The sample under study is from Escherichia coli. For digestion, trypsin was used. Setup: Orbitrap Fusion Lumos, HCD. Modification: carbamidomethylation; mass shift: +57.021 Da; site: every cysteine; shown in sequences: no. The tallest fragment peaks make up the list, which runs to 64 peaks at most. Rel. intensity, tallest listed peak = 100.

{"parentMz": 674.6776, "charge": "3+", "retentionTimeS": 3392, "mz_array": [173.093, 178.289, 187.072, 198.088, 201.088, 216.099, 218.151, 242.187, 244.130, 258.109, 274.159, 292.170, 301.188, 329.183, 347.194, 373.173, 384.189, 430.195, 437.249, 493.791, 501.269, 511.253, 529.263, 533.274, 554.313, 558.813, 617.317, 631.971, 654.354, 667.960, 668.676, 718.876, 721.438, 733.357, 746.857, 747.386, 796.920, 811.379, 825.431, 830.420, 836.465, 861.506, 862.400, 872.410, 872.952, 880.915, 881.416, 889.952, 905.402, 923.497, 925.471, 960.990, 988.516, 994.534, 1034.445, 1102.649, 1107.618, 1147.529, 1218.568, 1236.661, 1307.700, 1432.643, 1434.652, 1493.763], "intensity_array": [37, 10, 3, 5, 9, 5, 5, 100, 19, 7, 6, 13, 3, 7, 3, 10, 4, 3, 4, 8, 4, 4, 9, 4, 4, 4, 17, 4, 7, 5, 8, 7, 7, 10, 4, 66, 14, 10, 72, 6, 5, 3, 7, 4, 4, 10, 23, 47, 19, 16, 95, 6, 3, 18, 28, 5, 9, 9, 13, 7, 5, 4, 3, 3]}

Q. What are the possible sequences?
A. TAAEGVGEAELASDAAYLKR - 0.99

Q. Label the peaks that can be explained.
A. y6 = 721.438, y7 = 836.465, y8 = 923.497, y9 = 994.534, y10 = 1107.618, y10^2+ = 554.313, y11 = 1236.661, y12 = 1307.700, y12^2+ = 654.354, y13^2+ = 718.876, y14 = 1493.763, y14^2+ = 747.386, y15^2+ = 796.920, y16^2+ = 825.431, y17^2+ = 889.952, y18^2+ = 925.471, y18^3+ = 617.317, y19^2+ = 960.990, b2 = 173.093, b3 = 244.130, b4 = 373.173, b5 = 430.195, b6 = 529.263, b6-H2O = 511.253, a6 = 501.269, parent-H2O^3+ = 668.676, int(EG) = 187.072, int(AE) = 201.088, int(LK) = 242.187, int(AEG) = 258.109